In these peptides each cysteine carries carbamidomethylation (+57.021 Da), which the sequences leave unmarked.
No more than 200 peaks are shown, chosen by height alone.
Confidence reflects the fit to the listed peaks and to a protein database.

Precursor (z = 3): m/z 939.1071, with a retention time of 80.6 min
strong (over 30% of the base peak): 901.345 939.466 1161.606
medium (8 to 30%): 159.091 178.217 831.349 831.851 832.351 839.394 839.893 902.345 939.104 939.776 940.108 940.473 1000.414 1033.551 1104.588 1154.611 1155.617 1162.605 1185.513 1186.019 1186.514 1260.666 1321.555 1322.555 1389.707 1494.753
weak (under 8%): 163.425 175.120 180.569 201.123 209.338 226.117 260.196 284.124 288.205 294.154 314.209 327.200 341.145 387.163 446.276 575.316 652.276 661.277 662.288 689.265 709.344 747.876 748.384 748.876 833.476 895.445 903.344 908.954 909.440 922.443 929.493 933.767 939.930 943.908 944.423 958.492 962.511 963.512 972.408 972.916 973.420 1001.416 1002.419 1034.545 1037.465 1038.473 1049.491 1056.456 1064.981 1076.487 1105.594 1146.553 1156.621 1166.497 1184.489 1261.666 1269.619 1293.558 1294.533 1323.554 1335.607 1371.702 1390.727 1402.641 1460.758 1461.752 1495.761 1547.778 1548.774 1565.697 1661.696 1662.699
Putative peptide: RDDGNMPDVPSHPQDPQGPSLEWLK
Certainty: almost certain
Also possible: none
PTMs: none
Share of listed intensity explained: 45%
Backbone bonds with an ion: 13 of 24
Protein: NADH dehydrogenase [ubiquinone] 1 alpha subcomplex subunit 3 (NDUFA3, O95167)
Location: 58-82
Taxon: Homo sapiens
Neutral mass: 2814.299 Da
Cleavage: one end was not made by the enzyme
Order not fixed by the main ion series: R1-D3, G4-M6, P7-D8, P10-S11, P13-Q14, P16-Q17, P19-L21, L24-K25
Fragment annotation:
ion	m/z
imm(W)	159.091
int SL	201.123
int PQ	226.117
y2	260.196
int PQD	341.145
b3	387.163
y3	446.276
y4	575.316
b12-H2O++	652.276
b12++	661.277
int PSHPQD	662.288
b6	689.265
y13++	747.876
y13++ iso1	748.384
b15++	831.349
b15++ iso1	831.851
b15++ iso2	832.351
b8	901.345
b8 iso1	902.345
b8 iso2	903.344
y8	929.493
precursor+++	939.104
b17++	943.908
b18++	972.408
b18++ iso1	972.916
b18++ iso2	973.420
b9	1000.414
b9 iso1	1001.416
b9 iso2	1002.419
y10	1154.611
y10 iso1	1155.617
y10 iso2	1156.621
b11-H2O	1166.497
b11	1184.489
b22++	1185.513
b22++ iso1	1186.019
b22++ iso2	1186.514
y11	1269.619
a12	1293.558
b12	1321.555
b12 iso1	1322.555
b12 iso2	1323.554
y13	1494.753
y13 iso1	1495.761
b15	1661.696
b15 iso1	1662.699

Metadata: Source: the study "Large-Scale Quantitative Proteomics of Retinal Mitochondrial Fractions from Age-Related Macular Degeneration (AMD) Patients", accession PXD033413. organism=Homo sapiens. Sample conditions: material: retinal pigment epithelium, organelle-enriched fraction; clinical group: early AMD (Minnesota Grading System stage 2). Proteins were cut into peptides with trypsin. Note that the instrument was Orbitrap Fusion Lumos.